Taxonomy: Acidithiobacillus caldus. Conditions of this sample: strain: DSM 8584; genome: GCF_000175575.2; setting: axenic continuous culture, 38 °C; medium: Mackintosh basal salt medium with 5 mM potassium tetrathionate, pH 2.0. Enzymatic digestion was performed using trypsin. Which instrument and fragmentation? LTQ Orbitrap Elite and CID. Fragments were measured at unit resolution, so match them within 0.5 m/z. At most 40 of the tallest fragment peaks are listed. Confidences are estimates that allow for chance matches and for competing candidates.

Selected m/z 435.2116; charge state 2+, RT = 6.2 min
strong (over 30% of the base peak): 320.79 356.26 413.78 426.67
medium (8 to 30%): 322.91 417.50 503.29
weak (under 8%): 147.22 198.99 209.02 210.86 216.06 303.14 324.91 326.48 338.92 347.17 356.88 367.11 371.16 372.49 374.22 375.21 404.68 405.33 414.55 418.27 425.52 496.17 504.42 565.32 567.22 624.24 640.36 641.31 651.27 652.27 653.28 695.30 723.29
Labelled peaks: y1 +K (147.22), y3 +GV (303.14), y4 +A (374.22), y5 +E (503.29), y6 +H (640.36), y6^2 (320.79), y7^2 +A (356.26), b3 +(carb)-DAH (367.11), b4 +E (496.17), b5 +A (567.22), b6 +G (624.24), b7 +V (723.29), a7 (695.30), prec-18^2 (426.67), y4+i (375.21), y5+i (504.42), y6+i (641.31)
Best hit: (carb)-DAHEAGVK
Estimated confidence: 0.85
Modifications: carbamylation on the N-terminus
Molecular formula: C35H56N12O14
Matched intensity: 61%
Bond coverage: 7 of 7
Species: Acidithiobacillus caldus
Neutral mass: 868.409 Da
Order not shown by the fragments: none